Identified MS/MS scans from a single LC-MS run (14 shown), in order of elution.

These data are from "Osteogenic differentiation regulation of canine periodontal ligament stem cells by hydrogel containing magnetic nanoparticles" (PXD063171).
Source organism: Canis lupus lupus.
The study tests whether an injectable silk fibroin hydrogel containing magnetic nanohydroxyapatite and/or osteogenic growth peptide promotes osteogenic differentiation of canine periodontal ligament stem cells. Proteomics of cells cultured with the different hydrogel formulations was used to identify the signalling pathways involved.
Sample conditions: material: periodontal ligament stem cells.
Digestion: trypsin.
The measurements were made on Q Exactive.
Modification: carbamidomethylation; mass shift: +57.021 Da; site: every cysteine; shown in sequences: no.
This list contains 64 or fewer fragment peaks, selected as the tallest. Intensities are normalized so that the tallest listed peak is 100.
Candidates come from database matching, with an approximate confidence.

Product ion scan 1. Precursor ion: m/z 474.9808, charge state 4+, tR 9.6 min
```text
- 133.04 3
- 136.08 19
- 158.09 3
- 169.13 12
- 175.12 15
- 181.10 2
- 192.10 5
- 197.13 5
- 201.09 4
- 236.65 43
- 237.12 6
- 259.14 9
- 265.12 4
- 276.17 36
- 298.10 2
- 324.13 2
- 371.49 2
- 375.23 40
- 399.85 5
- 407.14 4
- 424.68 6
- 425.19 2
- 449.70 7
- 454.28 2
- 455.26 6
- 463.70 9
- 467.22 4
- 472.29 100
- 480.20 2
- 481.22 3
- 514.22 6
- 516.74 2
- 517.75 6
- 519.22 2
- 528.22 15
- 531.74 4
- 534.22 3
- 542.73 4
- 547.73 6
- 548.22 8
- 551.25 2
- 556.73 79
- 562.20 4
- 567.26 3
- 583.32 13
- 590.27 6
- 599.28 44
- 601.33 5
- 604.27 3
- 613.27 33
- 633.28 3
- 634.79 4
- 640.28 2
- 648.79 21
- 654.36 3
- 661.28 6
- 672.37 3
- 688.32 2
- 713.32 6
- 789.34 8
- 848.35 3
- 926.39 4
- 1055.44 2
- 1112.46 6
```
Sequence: YTCHVQHEGLAEPVTR (prob. 0.99)
Matched peaks:
* 133.04 = imm C(cam)
* 136.08 = imm Y
* 158.09 = y1-NH3
* 169.13 = PV-CO internal
* 175.12 = y1
* 197.13 = PV internal
* 201.09 = AE internal
* 236.65 = y4(2+)
* 237.12 = a2
* 259.14 = y2-NH3
* 265.12 = b2
* 276.17 = y2
* 298.10 = CH internal
* 324.13 = HEG internal
* 371.49 = b9(3+)
* 375.23 = y3
* 407.14 = b3-H2O
* 454.28 = y4-H2O
* 455.26 = y4-NH3
* 463.70 = b7(2+)
* 472.29 = y4
* 519.22 = b8-H2O(2+)
* 528.22 = b8(2+)
* 547.73 = b9-H2O(2+)
* 548.22 = b9-NH3(2+)
* 556.73 = b9(2+)
* 583.32 = y5-H2O
* 601.33 = y5
* 604.27 = b10-H2O(2+)
* 613.27 = b10(2+)
* 633.28 = a5
* 640.28 = b11-NH3(2+)
* 648.79 = b11(2+)
* 654.36 = y6-H2O
* 661.28 = b5
* 672.37 = y6
* 713.32 = b12(2+)
* 789.34 = b6
* 926.39 = b7
* 1055.44 = b8
* 1112.46 = b9

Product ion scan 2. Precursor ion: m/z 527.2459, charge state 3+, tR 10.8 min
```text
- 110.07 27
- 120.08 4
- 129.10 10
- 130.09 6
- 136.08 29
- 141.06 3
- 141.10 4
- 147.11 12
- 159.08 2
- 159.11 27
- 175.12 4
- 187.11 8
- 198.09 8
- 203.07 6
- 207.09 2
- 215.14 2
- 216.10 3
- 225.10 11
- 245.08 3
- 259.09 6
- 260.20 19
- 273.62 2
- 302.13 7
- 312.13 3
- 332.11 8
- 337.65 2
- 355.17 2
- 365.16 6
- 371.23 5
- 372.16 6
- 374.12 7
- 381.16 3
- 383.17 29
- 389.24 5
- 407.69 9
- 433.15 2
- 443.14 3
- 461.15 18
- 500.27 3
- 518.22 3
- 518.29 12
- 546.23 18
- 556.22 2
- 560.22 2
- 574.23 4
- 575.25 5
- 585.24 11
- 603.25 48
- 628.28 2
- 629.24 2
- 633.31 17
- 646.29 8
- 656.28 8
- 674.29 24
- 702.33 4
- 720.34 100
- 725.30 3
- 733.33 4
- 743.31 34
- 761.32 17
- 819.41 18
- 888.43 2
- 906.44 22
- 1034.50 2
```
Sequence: HSSAYGASVSDEELK (prob. 0.99)
Matched peaks:
* 110.07 = imm H
* 129.10 = y1-H2O
* 130.09 = y1-NH3
* 136.08 = imm Y
* 141.06 = SA-H2O internal
* 147.11 = y1
* 159.08 = SA internal
* 159.11 = SV-CO internal
* 187.11 = SV internal
* 198.09 = GAS-H2O internal
* 203.07 = SD internal
* 207.09 = b2-H2O
* 216.10 = GAS internal
* 225.10 = b2
* 245.08 = DE internal
* 259.09 = EE internal
* 260.20 = y2
* 273.62 = b5(2+)
* 302.13 = b6(2+)
* 312.13 = b3
* 332.11 = SDE internal
* 337.65 = b7(2+)
* 355.17 = a4
* 365.16 = b4-H2O
* 371.23 = y3-H2O
* 372.16 = b8-H2O(2+)
* 374.12 = DEE internal
* 381.16 = b8(2+)
* 383.17 = b4
* 389.24 = y3
* 461.15 = SDEE internal
* 500.27 = y4-H2O
* 546.23 = b5
* 575.25 = a6
* 585.24 = b6-H2O
* 603.25 = b6
* 633.31 = y5
* 646.29 = a7
* 656.28 = b7-H2O
* 674.29 = b7
* 702.33 = y6-H2O
* 720.34 = y6
* 733.33 = a8
* 743.31 = b8-H2O
* 761.32 = b8
* 819.41 = y7
* 888.43 = y8-H2O
* 906.44 = y8
* 1034.50 = y10

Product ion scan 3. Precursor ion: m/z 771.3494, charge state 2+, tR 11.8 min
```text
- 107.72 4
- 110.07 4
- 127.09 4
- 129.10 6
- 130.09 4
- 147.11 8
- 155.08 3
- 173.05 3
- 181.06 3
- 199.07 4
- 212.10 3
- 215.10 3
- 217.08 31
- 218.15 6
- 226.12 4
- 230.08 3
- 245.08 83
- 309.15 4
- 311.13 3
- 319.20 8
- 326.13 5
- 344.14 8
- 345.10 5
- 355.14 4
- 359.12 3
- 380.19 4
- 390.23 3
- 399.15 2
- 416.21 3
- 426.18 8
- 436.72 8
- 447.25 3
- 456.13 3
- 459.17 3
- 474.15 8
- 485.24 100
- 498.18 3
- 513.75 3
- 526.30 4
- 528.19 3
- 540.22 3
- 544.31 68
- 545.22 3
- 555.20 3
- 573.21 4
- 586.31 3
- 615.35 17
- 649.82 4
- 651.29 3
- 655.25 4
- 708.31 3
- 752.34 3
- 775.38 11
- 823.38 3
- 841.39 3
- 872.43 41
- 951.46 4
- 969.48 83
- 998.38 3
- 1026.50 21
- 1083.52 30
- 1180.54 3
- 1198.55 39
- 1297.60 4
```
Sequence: DEVDGGPPCAPGATAK (prob. 0.99)
Matched peaks:
* 127.09 = GP-CO internal
* 129.10 = y1-H2O
* 130.09 = y1-NH3
* 147.11 = y1
* 155.08 = GP internal
* 173.05 = DG internal
* 212.10 = GGP internal
* 215.10 = VD internal
* 217.08 = a2
* 218.15 = y2
* 226.12 = APG internal
* 230.08 = DGG internal
* 245.08 = b2
* 309.15 = GGPP internal
* 319.20 = y3
* 326.13 = b3-H2O
* 344.14 = b3
* 355.14 = PPC internal
* 390.23 = y4
* 426.18 = PPCA internal
* 436.72 = y9(2+)
* 447.25 = y5
* 459.17 = b4
* 485.24 = y10(2+)
* 498.18 = b5-H2O
* 513.75 = y11(2+)
* 526.30 = y6-H2O
* 544.31 = y6
* 545.22 = a6
* 555.20 = b6-H2O
* 573.21 = b6
* 615.35 = y7
* 775.38 = y8
* 872.43 = y9
* 951.46 = y10-H2O
* 969.48 = y10
* 998.38 = b10
* 1026.50 = y11
* 1083.52 = y12
* 1180.54 = y13-H2O
* 1198.55 = y13

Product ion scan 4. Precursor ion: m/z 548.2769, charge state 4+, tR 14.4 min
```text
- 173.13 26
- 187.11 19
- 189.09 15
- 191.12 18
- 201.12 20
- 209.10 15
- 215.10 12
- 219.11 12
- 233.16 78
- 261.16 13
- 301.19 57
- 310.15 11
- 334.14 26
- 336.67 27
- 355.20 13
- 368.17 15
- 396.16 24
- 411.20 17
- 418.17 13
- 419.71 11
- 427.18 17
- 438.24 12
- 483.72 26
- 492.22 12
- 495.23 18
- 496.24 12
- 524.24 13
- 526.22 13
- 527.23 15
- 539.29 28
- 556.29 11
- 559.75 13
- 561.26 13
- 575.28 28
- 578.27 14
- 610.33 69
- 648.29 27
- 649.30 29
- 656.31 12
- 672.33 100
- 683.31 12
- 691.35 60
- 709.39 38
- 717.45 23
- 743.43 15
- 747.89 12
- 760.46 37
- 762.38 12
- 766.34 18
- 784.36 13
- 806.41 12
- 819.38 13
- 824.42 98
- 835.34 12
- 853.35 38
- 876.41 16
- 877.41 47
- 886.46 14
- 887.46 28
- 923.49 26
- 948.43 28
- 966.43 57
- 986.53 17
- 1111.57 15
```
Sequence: IPQHEMTEISTVDVATHPGK (prob. 0.90)
Matched peaks:
* 187.11 = y2-NH3
* 301.19 = y3
* 310.15 = ATH internal
* 355.20 = y7(2+)
* 438.24 = y4
* 483.72 = b8(2+)
* 492.22 = PQHE internal
* 539.29 = y5
* 556.29 = y11(2+)
* 610.33 = y6
* 709.39 = y7
* 806.41 = y8-H2O
* 819.38 = b7-H2O
* 824.42 = y8
* 923.49 = y9
* 966.43 = b8
* 1111.57 = y11

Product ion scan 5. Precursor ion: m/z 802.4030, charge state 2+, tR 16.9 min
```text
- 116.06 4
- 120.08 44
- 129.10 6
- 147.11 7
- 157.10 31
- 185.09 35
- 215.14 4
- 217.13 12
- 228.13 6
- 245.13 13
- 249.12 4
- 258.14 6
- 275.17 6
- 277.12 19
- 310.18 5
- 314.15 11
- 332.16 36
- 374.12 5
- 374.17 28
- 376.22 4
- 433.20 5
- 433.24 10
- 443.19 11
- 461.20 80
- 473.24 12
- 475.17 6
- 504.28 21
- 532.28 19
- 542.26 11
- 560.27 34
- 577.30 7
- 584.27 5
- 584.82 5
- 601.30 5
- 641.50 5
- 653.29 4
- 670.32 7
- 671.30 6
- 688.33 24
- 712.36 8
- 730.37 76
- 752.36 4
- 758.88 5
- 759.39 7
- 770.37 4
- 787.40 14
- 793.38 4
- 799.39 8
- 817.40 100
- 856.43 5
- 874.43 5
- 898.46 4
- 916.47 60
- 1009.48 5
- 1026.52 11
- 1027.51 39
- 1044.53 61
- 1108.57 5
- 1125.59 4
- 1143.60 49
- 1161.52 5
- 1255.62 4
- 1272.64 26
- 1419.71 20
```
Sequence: SPFEVQVSPEAGTQK (prob. 0.99)
Matched peaks:
* 120.08 = imm F
* 129.10 = y1-H2O
* 147.11 = y1
* 157.10 = a2
* 185.09 = b2
* 217.13 = PF-CO internal
* 228.13 = VQ internal
* 245.13 = PF internal
* 249.12 = FE-CO internal
* 258.14 = y2-NH3
* 275.17 = y2
* 277.12 = FE internal
* 314.15 = b3-H2O
* 332.16 = b3
* 374.17 = PFE internal
* 376.22 = y3
* 433.24 = y4
* 443.19 = b4-H2O
* 461.20 = b4
* 473.24 = PFEV internal
* 504.28 = y5
* 532.28 = a5
* 542.26 = b5-H2O
* 560.27 = b5
* 584.27 = PEAGTQ internal
* 601.30 = PFEVQ internal
* 670.32 = b6-H2O
* 671.30 = b6-NH3
* 688.33 = b6
* 712.36 = y7-H2O
* 730.37 = y7
* 758.88 = y14(2+)
* 759.39 = y14(2+) M+1
* 770.37 = b7-NH3
* 787.40 = b7
* 799.39 = y8-H2O
* 817.40 = y8
* 874.43 = b8
* 898.46 = y9-H2O
* 916.47 = y9
* 1026.52 = y10-H2O
* 1027.51 = y10-NH3
* 1044.53 = y10
* 1125.59 = y11-H2O
* 1143.60 = y11
* 1255.62 = y12-NH3
* 1272.64 = y12
* 1419.71 = y13

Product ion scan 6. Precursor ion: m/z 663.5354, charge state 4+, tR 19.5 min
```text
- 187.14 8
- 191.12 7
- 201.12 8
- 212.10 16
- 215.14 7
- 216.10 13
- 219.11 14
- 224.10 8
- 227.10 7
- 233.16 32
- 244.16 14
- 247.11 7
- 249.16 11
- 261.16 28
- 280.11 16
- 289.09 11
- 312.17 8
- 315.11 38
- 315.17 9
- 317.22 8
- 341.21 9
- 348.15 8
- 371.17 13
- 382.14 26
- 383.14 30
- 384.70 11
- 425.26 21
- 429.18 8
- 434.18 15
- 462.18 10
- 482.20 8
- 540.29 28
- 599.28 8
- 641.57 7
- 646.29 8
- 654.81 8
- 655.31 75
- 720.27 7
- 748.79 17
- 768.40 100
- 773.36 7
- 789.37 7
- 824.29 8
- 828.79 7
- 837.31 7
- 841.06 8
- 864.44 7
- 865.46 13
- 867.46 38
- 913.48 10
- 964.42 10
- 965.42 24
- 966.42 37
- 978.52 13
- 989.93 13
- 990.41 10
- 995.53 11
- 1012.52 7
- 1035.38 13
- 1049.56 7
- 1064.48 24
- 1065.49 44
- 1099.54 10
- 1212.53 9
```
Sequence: GPCFPNPCHNDAECQVIDDLHR (prob. 0.99)
Matched peaks:
* 312.17 = y2
* 315.11 = b3
* 341.21 = QVI internal
* 384.70 = y6(2+)
* 425.26 = y3
* 434.18 = a4
* 462.18 = b4
* 540.29 = y4
* 655.31 = y5
* 748.79 = b13(2+)
* 768.40 = y6
* 828.79 = b14(2+)
* 867.46 = y7
* 989.93 = y16(2+)
* 995.53 = y8

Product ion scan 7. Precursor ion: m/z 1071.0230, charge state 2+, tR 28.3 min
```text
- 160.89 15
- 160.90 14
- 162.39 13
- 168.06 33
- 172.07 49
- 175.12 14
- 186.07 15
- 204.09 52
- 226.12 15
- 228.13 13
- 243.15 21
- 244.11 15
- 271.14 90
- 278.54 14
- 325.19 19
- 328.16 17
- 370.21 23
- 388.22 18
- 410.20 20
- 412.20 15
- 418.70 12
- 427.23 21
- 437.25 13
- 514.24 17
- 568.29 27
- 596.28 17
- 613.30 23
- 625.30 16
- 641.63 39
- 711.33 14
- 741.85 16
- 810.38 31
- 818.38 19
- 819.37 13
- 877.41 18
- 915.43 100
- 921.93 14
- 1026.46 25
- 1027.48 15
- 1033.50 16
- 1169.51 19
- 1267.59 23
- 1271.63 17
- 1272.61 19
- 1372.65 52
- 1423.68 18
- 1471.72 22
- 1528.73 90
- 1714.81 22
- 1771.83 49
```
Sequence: GNVVGWGVTEVQPHGGAQYVS (prob. 0.90)
Matched peaks:
* 172.07 = b2
* 226.12 = QP internal
* 228.13 = VQ internal
* 243.15 = a3
* 244.11 = GW internal
* 271.14 = b3
* 325.19 = VQP internal
* 370.21 = b4
* 410.20 = b5-NH3
* 427.23 = b5
* 596.28 = b6-NH3
* 613.30 = b6
* 818.38 = y8
* 877.41 = y17-H2O(2+)
* 915.43 = y9
* 1026.46 = y10-NH3
* 1033.50 = y20-H2O(2+)
* 1372.65 = y13
* 1471.72 = y14
* 1528.73 = y15
* 1714.81 = y16
* 1771.83 = y17

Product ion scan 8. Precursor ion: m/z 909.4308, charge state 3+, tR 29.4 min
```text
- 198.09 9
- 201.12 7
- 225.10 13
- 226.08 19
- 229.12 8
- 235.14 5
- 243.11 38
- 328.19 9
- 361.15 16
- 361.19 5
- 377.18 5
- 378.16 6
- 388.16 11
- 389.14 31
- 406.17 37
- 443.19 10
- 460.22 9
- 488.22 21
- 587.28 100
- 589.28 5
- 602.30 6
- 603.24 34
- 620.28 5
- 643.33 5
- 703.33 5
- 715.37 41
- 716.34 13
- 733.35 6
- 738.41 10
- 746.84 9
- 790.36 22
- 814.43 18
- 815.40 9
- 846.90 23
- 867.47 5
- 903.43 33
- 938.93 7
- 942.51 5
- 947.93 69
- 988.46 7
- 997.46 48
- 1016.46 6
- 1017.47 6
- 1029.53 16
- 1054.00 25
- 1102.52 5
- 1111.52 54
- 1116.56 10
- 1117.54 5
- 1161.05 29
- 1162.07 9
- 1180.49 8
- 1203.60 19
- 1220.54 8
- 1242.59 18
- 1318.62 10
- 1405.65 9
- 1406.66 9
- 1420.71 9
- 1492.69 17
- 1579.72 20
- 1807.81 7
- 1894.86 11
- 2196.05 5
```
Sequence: QNYVDLVSDLSSSDSSSQVKPEADR (prob. 0.99)
Matched peaks:
* 201.12 = LS internal
* 225.10 = b2-H2O
* 226.08 = b2-NH3
* 229.12 = DL internal
* 243.11 = b2
* 328.19 = VDL internal
* 361.19 = y3
* 377.18 = NYV internal
* 378.16 = YVD internal
* 388.16 = b3-H2O
* 389.14 = b3-NH3
* 406.17 = b3
* 488.22 = b4-NH3
* 587.28 = y5
* 602.30 = y11(2+)
* 603.24 = b5-NH3
* 620.28 = b5
* 703.33 = y13(2+)
* 715.37 = y6
* 733.35 = b6
* 746.84 = y14(2+)
* 790.36 = y15(2+)
* 814.43 = y7
* 815.40 = b7-NH3
* 846.90 = y16(2+)
* 903.43 = parent-H2O(3+)
* 938.93 = y18-H2O(2+)
* 942.51 = y8
* 947.93 = y18(2+)
* 988.46 = y19-H2O(2+)
* 997.46 = y19(2+)
* 1016.46 = b9-H2O
* 1017.47 = b9-H2O M+1
* 1029.53 = y9
* 1054.00 = y20(2+)
* 1102.52 = y21-H2O(2+)
* 1111.52 = y21(2+)
* 1116.56 = y10
* 1161.05 = y22(2+)
* 1203.60 = y11
* 1242.59 = y23(2+)
* 1318.62 = y12
* 1405.65 = y13
* 1406.66 = y13 M+1
* 1492.69 = y14
* 1579.72 = y15
* 1807.81 = y17
* 1894.86 = y18

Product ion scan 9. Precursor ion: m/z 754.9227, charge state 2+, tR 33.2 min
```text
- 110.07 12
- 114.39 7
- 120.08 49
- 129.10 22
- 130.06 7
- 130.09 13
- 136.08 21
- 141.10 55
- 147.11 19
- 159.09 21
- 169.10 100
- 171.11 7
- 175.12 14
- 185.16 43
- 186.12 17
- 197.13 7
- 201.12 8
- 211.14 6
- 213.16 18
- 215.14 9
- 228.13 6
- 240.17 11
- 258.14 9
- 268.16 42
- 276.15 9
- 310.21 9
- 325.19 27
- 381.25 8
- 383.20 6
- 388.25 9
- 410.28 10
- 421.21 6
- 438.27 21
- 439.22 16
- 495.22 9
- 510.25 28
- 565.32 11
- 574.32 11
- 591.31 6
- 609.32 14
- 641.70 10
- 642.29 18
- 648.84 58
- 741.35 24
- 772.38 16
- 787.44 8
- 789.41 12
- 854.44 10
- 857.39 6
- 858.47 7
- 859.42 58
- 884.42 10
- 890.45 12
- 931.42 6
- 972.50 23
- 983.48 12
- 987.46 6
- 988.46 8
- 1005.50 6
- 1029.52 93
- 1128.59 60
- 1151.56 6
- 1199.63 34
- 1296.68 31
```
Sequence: VLPAVGISYVAYEK (prob. 0.99)
Matched peaks:
* 129.10 = y1-H2O
* 130.09 = y1-NH3
* 136.08 = imm Y
* 141.10 = PA-CO internal
* 147.11 = y1
* 169.10 = PA internal
* 171.11 = AV internal
* 185.16 = a2
* 201.12 = IS internal
* 211.14 = LP internal
* 213.16 = b2
* 228.13 = AVG internal
* 258.14 = y2-H2O
* 268.16 = PAV internal
* 276.15 = y2
* 310.21 = b3
* 325.19 = PAVG internal
* 381.25 = b4
* 421.21 = y3-H2O
* 438.27 = PAVGI internal
* 439.22 = y3
* 510.25 = y4
* 591.31 = y5-H2O
* 609.32 = y5
* 648.84 = y12(2+)
* 772.38 = y6
* 859.42 = y7
* 972.50 = y8
* 1029.52 = y9
* 1128.59 = y10
* 1199.63 = y11
* 1296.68 = y12

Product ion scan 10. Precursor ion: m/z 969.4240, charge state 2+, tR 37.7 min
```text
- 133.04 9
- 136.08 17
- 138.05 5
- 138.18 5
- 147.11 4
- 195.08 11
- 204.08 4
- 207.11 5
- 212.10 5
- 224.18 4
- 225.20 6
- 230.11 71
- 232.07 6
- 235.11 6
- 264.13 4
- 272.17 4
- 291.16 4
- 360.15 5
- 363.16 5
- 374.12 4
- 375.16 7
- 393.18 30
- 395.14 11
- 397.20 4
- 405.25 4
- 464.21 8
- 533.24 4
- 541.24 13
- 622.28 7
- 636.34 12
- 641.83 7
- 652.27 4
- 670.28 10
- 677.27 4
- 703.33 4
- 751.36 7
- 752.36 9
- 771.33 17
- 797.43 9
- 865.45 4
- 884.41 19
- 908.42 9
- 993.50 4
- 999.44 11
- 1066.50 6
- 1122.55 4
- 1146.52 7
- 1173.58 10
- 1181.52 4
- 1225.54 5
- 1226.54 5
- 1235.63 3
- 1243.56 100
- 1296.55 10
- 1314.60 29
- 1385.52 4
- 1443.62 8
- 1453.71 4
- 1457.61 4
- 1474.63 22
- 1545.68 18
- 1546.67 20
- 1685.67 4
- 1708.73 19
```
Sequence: TQYACAPFDLTECSFK (prob. 0.99)
Matched peaks:
* 133.04 = imm C(cam)
* 136.08 = imm Y
* 147.11 = y1
* 207.11 = YA-CO internal
* 212.10 = b2-H2O
* 230.11 = b2
* 232.07 = AC internal
* 235.11 = YA internal
* 360.15 = PFD internal
* 363.16 = QYA internal
* 375.16 = b3-H2O
* 393.18 = b3
* 395.14 = YAC internal
* 464.21 = b4
* 541.24 = y4
* 622.28 = y10(2+)
* 652.27 = y5-H2O
* 670.28 = y5
* 677.27 = b6-H2O
* 703.33 = PFDLTE internal
* 771.33 = y6
* 884.41 = y7
* 999.44 = y8
* 1146.52 = y9
* 1225.54 = y10-H2O
* 1226.54 = y10-NH3
* 1243.56 = y10
* 1314.60 = y11
* 1457.61 = y12-NH3
* 1474.63 = y12
* 1545.68 = y13
* 1708.73 = y14

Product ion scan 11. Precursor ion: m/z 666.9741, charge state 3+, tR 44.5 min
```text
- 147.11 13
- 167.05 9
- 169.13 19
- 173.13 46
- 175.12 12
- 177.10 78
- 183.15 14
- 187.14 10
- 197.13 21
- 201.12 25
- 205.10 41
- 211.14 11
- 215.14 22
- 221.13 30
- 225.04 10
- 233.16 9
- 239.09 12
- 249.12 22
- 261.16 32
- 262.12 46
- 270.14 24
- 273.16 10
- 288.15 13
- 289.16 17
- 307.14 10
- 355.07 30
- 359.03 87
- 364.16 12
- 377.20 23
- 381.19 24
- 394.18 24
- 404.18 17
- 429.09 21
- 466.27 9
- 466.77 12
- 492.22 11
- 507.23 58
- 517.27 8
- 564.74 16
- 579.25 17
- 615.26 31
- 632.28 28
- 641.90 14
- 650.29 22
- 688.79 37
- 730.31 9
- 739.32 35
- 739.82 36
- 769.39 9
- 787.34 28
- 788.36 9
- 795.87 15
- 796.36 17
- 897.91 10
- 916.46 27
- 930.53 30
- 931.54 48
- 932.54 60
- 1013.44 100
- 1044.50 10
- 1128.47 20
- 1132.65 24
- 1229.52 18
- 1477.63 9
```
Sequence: GFGFITFTDPEHASDAMR (prob. 0.99)
Matched peaks:
* 175.12 = y1
* 177.10 = a2
* 187.14 = IT-CO internal
* 197.13 = IT-H2O internal
* 205.10 = b2
* 215.14 = IT internal
* 221.13 = TF-CO internal
* 233.16 = FI-CO internal
* 249.12 = TF internal
* 261.16 = FI internal
* 262.12 = b3
* 364.16 = PEH internal
* 377.20 = y3
* 394.18 = y7(2+)
* 492.22 = y4
* 507.23 = y9(2+)
* 564.74 = y10(2+)
* 579.25 = y5
* 615.26 = y11(2+)
* 632.28 = y6-H2O
* 650.29 = y6
* 688.79 = y12(2+)
* 730.31 = y13-H2O(2+)
* 739.32 = y13(2+)
* 739.82 = y13(2+) M+1
* 787.34 = y7
* 795.87 = y14(2+)
* 796.36 = y14(2+) M+1
* 897.91 = y16(2+)
* 1013.44 = y9
* 1128.47 = y10
* 1229.52 = y11
* 1477.63 = y13

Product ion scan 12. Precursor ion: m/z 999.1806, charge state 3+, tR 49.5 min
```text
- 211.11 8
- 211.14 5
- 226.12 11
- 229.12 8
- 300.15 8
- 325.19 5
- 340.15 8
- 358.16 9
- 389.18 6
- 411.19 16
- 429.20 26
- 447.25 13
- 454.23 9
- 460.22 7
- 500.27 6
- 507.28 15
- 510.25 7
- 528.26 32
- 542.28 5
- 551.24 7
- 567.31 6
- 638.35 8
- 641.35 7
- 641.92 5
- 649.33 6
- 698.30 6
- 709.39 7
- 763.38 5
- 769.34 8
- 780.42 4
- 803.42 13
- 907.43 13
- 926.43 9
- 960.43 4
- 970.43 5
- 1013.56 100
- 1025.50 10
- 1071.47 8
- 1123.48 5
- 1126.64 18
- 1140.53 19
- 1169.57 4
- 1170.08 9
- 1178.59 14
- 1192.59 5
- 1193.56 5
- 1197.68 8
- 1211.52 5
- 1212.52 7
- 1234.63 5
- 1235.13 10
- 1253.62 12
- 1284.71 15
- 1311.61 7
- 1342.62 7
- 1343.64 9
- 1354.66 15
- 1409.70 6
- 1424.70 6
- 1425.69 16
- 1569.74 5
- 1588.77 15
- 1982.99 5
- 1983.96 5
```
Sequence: EVEAVIPGHCVFASNTSALPINEIAAASK (prob. 0.90)
Matched peaks:
* 211.11 = b2-H2O
* 211.14 = IP internal
* 229.12 = b2
* 300.15 = VEA internal
* 325.19 = PIN internal
* 340.15 = b3-H2O
* 358.16 = b3
* 411.19 = b4-H2O
* 429.20 = b4
* 447.25 = y5
* 454.23 = PINE internal
* 500.27 = a5
* 507.28 = y10(2+)
* 510.25 = b5-H2O
* 528.26 = b5
* 551.24 = PGHCV internal
* 567.31 = PINEI internal
* 638.35 = PINEIA internal
* 641.35 = b6
* 698.30 = PGHCVF internal
* 803.42 = y8
* 926.43 = b18-H2O(2+)
* 1013.56 = y10
* 1126.64 = y11
* 1169.57 = y23-NH3(2+)
* 1197.68 = y12
* 1234.63 = y24(2+)
* 1235.13 = y24(2+) M+1
* 1284.71 = y13

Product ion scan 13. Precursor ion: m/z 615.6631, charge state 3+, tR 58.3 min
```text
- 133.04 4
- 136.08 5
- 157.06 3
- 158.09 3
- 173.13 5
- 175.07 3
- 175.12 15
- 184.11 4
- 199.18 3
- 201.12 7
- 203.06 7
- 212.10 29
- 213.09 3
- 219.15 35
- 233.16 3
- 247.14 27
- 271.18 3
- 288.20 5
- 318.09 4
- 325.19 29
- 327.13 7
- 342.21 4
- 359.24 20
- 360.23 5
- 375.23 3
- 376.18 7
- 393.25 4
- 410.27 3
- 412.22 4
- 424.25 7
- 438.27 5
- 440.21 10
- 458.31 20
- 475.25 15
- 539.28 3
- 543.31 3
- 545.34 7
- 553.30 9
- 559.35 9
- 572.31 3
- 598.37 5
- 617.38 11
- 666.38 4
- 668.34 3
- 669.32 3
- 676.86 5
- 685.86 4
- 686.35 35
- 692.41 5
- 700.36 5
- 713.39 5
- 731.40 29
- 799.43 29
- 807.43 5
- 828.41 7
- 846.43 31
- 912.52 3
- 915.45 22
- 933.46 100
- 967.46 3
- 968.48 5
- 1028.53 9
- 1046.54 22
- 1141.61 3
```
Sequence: VFLDPNLLSDDGTVALR (prob. 0.99)
Matched peaks:
* 158.09 = y1-NH3
* 173.13 = LS-CO internal
* 175.07 = SD-CO internal
* 175.12 = y1
* 184.11 = PN-CO internal
* 201.12 = LS internal
* 203.06 = SD internal
* 212.10 = PN internal
* 213.09 = DP internal
* 219.15 = a2
* 247.14 = b2
* 271.18 = y2-NH3
* 288.20 = y2
* 318.09 = SDD internal
* 325.19 = PNL internal
* 327.13 = DPN internal
* 342.21 = b3-H2O
* 359.24 = y3
* 376.18 = FLD internal
* 438.27 = PNLL internal
* 440.21 = LDPN internal
* 458.31 = y4
* 475.25 = b4
* 559.35 = y5
* 572.31 = b5
* 668.34 = b6-H2O
* 669.32 = b6-NH3
* 676.86 = y13-H2O(2+)
* 685.86 = y13(2+)
* 686.35 = b6
* 713.39 = y7-H2O
* 731.40 = y7
* 799.43 = b7
* 828.41 = y8-H2O
* 846.43 = y8
* 912.52 = b8
* 915.45 = y9-H2O
* 933.46 = y9
* 1028.53 = y10-H2O
* 1046.54 = y10
* 1141.61 = y11-H2O

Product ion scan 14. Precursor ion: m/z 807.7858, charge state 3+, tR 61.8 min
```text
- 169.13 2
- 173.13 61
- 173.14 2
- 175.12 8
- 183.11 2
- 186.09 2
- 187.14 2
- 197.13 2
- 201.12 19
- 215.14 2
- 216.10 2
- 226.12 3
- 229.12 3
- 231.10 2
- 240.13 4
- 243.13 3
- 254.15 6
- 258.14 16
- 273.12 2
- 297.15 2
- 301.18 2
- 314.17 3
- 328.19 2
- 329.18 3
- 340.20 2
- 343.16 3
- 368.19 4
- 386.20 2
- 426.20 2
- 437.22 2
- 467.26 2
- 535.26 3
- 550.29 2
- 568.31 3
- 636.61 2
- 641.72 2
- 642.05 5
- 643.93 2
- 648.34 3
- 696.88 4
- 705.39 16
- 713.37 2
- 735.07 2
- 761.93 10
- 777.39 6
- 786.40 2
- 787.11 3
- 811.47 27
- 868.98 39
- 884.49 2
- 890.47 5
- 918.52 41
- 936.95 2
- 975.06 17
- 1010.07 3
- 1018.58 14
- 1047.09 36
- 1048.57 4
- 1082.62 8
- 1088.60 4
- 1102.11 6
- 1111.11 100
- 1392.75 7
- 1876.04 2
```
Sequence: TVGAGSLVDVLPWLQRFPNPVR (prob. 0.99)
Matched peaks:
* 169.13 = PV-CO internal
* 173.13 = a2
* 175.12 = y1
* 183.11 = b2-H2O
* 186.09 = GAG internal
* 197.13 = PV internal
* 201.12 = b2
* 216.10 = AGS internal
* 240.13 = b3-H2O
* 258.14 = b3
* 273.12 = GAGS internal
* 301.18 = a4
* 314.17 = VDV internal
* 328.19 = LVD internal
* 329.18 = b4
* 368.19 = b5-H2O
* 386.20 = b5
* 568.31 = b7-H2O
* 696.88 = y11-NH3(2+)
* 705.39 = y11(2+)
* 761.93 = y12(2+)
* 811.47 = y13(2+)
* 868.98 = y14(2+)
* 918.52 = y15(2+)
* 975.06 = y16(2+)
* 1018.58 = y17(2+)
* 1047.09 = y18(2+)
* 1102.11 = y20-H2O(2+)
* 1111.11 = y20(2+)
* 1392.75 = y11-NH3